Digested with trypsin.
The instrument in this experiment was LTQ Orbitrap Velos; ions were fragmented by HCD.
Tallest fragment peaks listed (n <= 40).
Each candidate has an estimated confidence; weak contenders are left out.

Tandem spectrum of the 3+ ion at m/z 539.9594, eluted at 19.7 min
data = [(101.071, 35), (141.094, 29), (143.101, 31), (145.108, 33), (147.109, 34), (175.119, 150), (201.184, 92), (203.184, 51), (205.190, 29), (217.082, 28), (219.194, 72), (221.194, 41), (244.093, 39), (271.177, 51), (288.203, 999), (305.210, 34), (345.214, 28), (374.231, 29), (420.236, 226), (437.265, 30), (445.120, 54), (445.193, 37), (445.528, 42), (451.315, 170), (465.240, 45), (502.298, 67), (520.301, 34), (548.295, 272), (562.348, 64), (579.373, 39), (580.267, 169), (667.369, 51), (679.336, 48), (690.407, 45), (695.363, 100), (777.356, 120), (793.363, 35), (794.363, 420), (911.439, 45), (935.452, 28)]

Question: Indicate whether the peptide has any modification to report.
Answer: Yes, the following: an iTRAQ 8-plex tag on the N-terminus and an iTRAQ 8-plex tag on K8.

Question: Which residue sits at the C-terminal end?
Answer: K, that is, lysine.

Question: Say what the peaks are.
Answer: {"y1 +K[iTRAQ8plex]": 451.315, "y2 +Q": 579.373, "b1 +[iTRAQ8plex]-D": 420.236, "b2 +Q": 548.295, "b3 +F": 695.363, "b5 +TD": 911.439, "y2-NH3": 562.348, "y3-NH3": 690.407, "a2": 520.301, "a3": 667.369, "immonium Q": 101.071, "whole tag": 305.210}

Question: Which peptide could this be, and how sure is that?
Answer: [iTRAQ8plex]-DQFTDQQK[iTRAQ8plex] - 99%

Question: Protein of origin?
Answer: Unconventional myosin-Ib (Myo1b, Q05096, Rattus norvegicus), residues 928 to 935.

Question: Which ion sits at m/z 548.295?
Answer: The peak at m/z 548.295 is the ion b2, which here means the first 2 residues (DQ), charge 1+.